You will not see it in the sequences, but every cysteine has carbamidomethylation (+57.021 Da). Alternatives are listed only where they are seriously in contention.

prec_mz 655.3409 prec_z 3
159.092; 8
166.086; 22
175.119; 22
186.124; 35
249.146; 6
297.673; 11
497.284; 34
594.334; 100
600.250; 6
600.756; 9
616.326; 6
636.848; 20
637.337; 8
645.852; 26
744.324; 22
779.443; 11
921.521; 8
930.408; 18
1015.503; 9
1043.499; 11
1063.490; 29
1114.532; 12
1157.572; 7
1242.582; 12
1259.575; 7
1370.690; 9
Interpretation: not identified
Precursor neutral mass: 1963.001 Da

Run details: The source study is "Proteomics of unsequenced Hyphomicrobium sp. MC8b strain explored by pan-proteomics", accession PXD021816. Derived from Hyphomicrobium sp. MC8b. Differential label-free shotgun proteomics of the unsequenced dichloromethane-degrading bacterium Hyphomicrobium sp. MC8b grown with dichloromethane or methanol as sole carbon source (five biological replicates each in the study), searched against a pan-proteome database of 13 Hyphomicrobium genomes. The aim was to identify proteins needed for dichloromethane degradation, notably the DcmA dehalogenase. Conditions of this sample: strain: MC8b; material: cells; medium: mineral minimal medium; time: exponential phase; genome: PRJEB40967. Proteolytic enzyme: trypsin. Spectrometer: Q Exactive HF.